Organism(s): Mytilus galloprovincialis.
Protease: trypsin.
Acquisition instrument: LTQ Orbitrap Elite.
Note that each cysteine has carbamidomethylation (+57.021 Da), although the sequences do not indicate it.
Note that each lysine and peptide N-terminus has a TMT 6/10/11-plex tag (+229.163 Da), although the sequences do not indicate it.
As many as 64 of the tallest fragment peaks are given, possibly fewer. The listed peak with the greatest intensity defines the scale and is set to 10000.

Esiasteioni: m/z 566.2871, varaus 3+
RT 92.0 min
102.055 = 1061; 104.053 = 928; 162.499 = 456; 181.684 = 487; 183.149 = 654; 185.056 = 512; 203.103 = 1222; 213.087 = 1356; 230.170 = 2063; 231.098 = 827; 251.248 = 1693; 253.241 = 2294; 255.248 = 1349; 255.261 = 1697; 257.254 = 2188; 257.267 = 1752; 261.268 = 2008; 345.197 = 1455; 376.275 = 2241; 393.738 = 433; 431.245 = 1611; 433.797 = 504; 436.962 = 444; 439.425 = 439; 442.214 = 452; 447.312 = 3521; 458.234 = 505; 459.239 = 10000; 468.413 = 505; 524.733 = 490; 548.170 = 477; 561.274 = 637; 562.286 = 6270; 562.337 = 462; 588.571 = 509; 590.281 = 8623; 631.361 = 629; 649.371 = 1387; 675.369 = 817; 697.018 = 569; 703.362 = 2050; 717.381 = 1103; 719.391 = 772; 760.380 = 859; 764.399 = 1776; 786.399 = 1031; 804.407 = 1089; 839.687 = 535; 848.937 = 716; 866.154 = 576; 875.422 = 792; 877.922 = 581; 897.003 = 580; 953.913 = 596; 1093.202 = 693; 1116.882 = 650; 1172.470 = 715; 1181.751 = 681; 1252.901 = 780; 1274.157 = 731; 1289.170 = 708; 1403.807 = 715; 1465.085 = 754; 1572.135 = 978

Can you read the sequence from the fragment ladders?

In neutral form, the 3+ precursor at m/z 566.2871 has a mass of 1695.839 Da.

Series: y; read from: C-terminus; start: water plus a proton (19.018):
y1 376.275: +357.257 = K(+229.16)
y2 447.312: +71.037 = A
y3 562.337: +115.025 = D
y4 649.371: +87.034 = S
y5 764.399: +115.028 = D
MH+ - last y ion: 932.45 = a gap (residues unknown)

For the b series, read from the N-terminus and start from a proton (1.007):
b1 345.197: +344.190 = D with the terminal +229.16
b2 459.239: +114.042 = N
b3 590.281: +131.042 = M
b4 703.362: +113.081 = L/I
b5 804.407: +101.045 = T

Joining the ladders at b 804.407 and y 764.399: 129.05 = E

matched_peptide = DNMITEDSDAK; calculated_mass = 1695.839 Da. Caveat: nothing in these steps tells L from I.

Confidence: 99%
Fragment assignments: 102.06: imm(E), 104.05: imm(M), 203.10: internal TE-28, 213.09: internal TE-18, 230.17: cleaved tag, 231.10: internal TE, 345.20: b1, 376.28: y1, 431.25: a2, 442.21: b2-17, 447.31: y2, 459.24: b2, 562.29: a3, 562.34: y3, 590.28: b3, 631.36: y4-18, 649.37: y4, 675.37: a4, 703.36: b4, 764.40: y5, 786.40: b5-18, 804.41: b5, 875.42: y6-18